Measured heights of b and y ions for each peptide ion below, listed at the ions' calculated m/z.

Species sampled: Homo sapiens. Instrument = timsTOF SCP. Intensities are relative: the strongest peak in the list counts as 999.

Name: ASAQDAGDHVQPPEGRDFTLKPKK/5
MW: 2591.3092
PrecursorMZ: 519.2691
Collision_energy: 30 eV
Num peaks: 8
275.208 694 y2
372.261 636 y3
476.710 999 b10²⁺
540.739 768 b11²⁺
595.356 917 y10²⁺
659.878 438 y11²⁺
708.404 339 y12²⁺
756.930 776 y13²⁺

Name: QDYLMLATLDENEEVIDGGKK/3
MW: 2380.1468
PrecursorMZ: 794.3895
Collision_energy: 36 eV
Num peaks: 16
389.251 446 y4
407.156 419 b3
504.278 621 y5
520.240 446 b4
544.783 270 y10²⁺
617.362 371 y6
651.281 580 b5
716.430 526 y7
764.365 506 b6
773.883 749 y14²⁺
809.402 817 y15²⁺
865.944 999 y16²⁺
931.464 601 y17²⁺
988.006 324 y18²⁺
1127.051 506 y20²⁺
1217.601 560 y11

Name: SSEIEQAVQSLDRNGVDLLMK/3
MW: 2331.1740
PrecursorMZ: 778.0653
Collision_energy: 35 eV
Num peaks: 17
278.153 905 y2
304.114 726 b3
417.198 445 b4
546.241 726 b5
580.808 718 y10²⁺
619.348 297 y5
674.299 546 b6
680.866 453 y12²⁺
744.896 999 y13²⁺
745.336 866 b7
775.438 952 y7
794.430 835 y14²⁺
829.948 500 y15²⁺
893.978 921 y16²⁺
958.499 819 y17²⁺
1059.495 289 b10
1079.562 312 y19²⁺

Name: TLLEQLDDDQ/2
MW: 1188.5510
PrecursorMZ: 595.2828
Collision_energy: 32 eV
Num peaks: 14
262.103 432 y2
328.223 916 b3
377.130 674 y3
457.266 734 b4
492.157 999 y4
585.324 428 b5
605.241 669 y5
698.408 488 b6
733.300 790 y6
813.435 330 b7
862.342 125 y7
928.462 288 b8
975.427 358 y8
1043.489 307 b9

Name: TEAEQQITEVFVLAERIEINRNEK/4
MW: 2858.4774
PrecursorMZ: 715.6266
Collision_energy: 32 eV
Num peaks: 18
231.098 481 b2
302.135 819 b3
387.217 255 y6²⁺
431.177 511 b4
559.236 578 b5
586.331 788 y9²⁺
686.371 871 y11²⁺
687.294 421 b6
742.913 894 y12²⁺
792.447 646 y13²⁺
800.378 646 b7
865.981 631 y14²⁺
901.426 608 b8
915.515 999 y15²⁺
922.973 691 b16²⁺
980.037 774 y16²⁺
1030.469 300 b9
1030.560 706 y17²⁺